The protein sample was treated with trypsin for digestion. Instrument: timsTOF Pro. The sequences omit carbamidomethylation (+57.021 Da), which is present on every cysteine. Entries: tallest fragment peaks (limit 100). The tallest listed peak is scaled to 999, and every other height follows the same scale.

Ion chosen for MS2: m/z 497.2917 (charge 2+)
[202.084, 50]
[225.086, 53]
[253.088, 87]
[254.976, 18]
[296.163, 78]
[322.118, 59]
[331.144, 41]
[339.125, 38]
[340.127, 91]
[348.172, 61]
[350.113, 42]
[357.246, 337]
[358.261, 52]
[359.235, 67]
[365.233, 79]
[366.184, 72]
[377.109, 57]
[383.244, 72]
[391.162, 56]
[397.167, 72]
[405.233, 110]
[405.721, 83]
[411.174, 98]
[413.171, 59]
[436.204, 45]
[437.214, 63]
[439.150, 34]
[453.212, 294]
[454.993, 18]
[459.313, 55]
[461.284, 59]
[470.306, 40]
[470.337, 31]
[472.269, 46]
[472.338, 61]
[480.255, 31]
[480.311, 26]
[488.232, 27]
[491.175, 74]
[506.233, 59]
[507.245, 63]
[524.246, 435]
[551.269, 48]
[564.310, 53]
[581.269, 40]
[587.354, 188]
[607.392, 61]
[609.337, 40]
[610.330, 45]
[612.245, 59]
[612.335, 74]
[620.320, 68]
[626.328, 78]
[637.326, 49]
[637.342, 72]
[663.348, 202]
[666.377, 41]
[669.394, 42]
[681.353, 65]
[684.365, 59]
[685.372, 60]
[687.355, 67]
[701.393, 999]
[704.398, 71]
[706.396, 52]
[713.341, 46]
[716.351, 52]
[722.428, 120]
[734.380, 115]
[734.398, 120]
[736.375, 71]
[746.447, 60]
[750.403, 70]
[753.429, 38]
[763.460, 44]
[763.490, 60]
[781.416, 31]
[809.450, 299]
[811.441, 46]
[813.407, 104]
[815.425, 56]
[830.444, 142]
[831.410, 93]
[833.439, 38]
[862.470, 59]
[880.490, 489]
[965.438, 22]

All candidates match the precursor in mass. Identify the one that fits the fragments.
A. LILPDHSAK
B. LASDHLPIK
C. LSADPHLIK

Option B, LASDHLPIK. Matches among the b and y ions: 1 for A, 10 for B and 4 for C.

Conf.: almost certain, 99%
Annotation: {"340.127": "SDH internal", "357.246": "y3", "405.233": "y7^2+", "461.284": "HLPI internal", "470.337": "y4", "506.233": "b5-H2O", "524.246": "b5", "607.392": "y5", "609.337": "a6", "637.326": "b6", "704.398": "y6-H2O", "722.428": "y6", "734.380": "b7", "809.450": "y7", "862.470": "y8-H2O", "880.490": "y8"}